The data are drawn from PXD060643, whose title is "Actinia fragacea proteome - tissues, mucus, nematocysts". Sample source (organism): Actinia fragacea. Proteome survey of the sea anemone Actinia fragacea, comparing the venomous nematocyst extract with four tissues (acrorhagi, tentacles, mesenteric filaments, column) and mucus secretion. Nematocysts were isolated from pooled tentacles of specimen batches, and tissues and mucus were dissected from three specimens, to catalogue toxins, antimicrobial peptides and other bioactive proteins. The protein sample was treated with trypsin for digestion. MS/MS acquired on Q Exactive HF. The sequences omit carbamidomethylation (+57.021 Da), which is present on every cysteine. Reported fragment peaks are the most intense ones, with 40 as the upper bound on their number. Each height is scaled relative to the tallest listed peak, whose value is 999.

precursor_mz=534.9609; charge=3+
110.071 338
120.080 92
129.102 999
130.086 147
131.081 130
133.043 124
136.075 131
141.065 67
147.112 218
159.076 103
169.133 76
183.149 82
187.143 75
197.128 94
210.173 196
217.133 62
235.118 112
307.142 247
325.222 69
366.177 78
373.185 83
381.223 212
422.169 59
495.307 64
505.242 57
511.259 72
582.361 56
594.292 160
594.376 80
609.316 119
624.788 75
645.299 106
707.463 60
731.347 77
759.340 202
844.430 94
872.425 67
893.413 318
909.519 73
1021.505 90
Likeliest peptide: KVSAPVKPFQVN[Deamidated]CK
Posterior probability: 0.90
Competing matches: none in contention
Mods: deamidation on N12
Monoisotopic mass: 1601.8599 Da
Error: +0.6 ppm
Measured neutral mass: 1601.861 Da
Order not fixed by the main ion series: K1-A4, P5-V6, P8-V11
Assigned peaks: [(120.080, "immonium F"), (129.102, "y1-H2O"), (130.086, "y1-NH3"), (133.043, "immonium C(cam)"), (147.112, "y1"), (307.142, "y2"), (325.222, "int PVK"), (373.185, "int PFQ"), (422.169, "y3"), (511.259, "y8++"), (582.361, "b6"), (609.316, "y10++"), (893.413, "y7"), (1021.505, "y8")]